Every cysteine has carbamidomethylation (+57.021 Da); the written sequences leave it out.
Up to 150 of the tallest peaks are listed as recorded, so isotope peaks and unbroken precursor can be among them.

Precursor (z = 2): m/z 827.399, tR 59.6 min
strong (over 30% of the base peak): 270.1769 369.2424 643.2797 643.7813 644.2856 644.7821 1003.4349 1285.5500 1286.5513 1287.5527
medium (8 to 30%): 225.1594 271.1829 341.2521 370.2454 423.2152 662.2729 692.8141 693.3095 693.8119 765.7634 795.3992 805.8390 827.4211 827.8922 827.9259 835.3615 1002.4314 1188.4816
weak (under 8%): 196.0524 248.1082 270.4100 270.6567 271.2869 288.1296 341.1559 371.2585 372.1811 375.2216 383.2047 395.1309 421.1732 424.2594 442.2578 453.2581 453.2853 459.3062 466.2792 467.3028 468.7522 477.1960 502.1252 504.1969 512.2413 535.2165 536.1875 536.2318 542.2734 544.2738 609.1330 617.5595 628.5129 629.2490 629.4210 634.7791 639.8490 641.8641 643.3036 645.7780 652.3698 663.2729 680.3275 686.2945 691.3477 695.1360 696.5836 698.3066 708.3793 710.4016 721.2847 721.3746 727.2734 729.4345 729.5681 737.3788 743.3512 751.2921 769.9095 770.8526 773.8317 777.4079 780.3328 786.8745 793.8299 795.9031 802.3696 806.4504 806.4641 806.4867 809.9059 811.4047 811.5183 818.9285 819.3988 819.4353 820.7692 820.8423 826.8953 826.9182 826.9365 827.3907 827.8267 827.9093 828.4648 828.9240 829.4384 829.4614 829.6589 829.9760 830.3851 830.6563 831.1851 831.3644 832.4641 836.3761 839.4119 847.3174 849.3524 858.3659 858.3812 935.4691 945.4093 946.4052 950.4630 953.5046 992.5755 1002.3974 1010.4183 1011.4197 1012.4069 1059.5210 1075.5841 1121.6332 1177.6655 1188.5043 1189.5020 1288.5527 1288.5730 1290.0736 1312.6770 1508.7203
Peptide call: AVVVPWGSCQFFEK
Estimated confidence: fairly high, 90%
Mods: only the fixed ones
Share of listed intensity explained: 50%
Bond coverage: 7 of 13
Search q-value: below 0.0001
Precursor neutral mass: 1652.783 Da
Stretches of unproven order: A1-V3, C9-F11, F12-K14
Peak annotations: b3 = 270.1769, b3 M+1 = 271.1829, PWG internal = 341.1559, a4 = 341.2521, b4 = 369.2424, b4 M+1 = 370.2454, VPW internal = 383.2047, y3 = 423.2152, y10-NH3^2 = 634.7791, y10^2 = 643.2797, y10^2 M+1 = 643.7813, y10^2 M+2 = 644.2856, y10^2 M+3 = 644.7821, b6 = 652.3698, y5-H2O = 680.3275, y11^2 = 692.8141, y11^2 M+1 = 693.3095, y11^2 M+2 = 693.8119, y6 = 858.3659, y7 = 945.4093, y8 = 1002.4314, y9 = 1188.5043, y10 = 1285.5500, y10 M+1 = 1286.5513, y10 M+2 = 1287.5527, y10 M+3 = 1288.5527

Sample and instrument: Cleaved with trypsin. Analysis was carried out on timsTOF Pro.